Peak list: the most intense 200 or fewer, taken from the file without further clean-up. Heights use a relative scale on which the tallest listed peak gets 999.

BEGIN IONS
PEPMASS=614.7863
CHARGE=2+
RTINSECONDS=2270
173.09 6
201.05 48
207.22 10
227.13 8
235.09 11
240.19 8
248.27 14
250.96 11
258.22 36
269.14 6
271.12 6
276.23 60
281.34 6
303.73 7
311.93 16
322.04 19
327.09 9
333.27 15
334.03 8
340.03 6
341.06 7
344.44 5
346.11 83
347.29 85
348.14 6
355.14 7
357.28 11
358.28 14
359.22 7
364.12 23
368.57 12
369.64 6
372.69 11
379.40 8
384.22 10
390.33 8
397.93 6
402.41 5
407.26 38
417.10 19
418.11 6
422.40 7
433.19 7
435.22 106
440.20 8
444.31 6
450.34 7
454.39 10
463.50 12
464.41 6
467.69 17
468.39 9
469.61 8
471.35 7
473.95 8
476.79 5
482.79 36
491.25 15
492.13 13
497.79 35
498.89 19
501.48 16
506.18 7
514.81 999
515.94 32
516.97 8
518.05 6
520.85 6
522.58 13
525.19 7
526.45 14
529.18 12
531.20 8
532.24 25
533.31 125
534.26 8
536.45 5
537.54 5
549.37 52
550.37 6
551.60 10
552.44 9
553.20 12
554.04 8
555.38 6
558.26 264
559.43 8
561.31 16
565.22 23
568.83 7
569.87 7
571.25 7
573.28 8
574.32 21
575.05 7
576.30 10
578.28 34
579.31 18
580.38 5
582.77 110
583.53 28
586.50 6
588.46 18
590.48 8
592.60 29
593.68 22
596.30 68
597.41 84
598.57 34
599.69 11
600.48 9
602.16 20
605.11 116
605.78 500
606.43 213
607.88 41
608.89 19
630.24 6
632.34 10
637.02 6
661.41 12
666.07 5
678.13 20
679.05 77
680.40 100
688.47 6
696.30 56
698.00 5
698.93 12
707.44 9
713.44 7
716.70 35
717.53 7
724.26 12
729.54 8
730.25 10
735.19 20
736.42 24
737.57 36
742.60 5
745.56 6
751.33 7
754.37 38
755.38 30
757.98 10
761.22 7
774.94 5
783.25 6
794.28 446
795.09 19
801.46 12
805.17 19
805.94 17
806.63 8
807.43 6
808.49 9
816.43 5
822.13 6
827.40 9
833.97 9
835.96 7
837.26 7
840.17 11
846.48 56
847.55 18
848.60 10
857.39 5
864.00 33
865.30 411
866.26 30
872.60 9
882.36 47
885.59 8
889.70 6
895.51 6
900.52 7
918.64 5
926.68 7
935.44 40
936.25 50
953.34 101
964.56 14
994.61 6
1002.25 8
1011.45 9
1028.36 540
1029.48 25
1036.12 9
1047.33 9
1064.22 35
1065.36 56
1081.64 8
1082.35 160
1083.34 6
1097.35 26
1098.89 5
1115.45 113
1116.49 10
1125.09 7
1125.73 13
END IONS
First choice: ISYANM[Oxidation]WAEK
Confidence: 0.99
Modified residues: oxidation on M6
Chemical formula: C55H81N13O17S
Monoisotopic mass: 1227.5594 Da
Error: -1.1 ppm
Cleavages seen: 9 of 9
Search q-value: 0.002
Protein match: Putative endopeptidase (SAMN02745229_03745, A0A1M6EM26)
Position in protein: 620-629
Species: Butyrivibrio fibrisolvens
Specificity: one end was not made by the enzyme
Order not shown by the fragments: none
Peak identities: y8++ (514.81) | y8 (1028.36) | p-H2O++ (605.78) | y6 (794.28) | y7 (865.30) | y9++ (558.26) | b9 (1082.35) | y4 (533.31) | y9 (1115.45) | b4 (435.22) | b8 (953.34) | y5 (680.40) | y3 (347.29) | b3-H2O (346.11) | y2 (276.23) | b9-NH3 (1065.36) | b6 (696.30) | b8-NH3 (936.25) | b2 (201.05) | b7 (882.36) | b8-H2O (935.44) | a4 (407.26) | y2-H2O (258.22) | y7 iso1 (866.26) | y9-H2O (1097.35) | b5-NH3 (532.24) | y8 iso1 (1029.48) | b3 (364.12) | y6 iso1 (795.09) | y9 iso1 (1116.49) | y4 iso1 (534.26) | b9 iso1 (1083.34)

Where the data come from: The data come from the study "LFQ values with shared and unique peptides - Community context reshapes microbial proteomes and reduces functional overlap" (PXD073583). Experimental condition: medium: YCFA medium. The sample was digested using trypsin. Fragmentation method: CID. The fragment scans are low resolution (about ±0.5 m/z).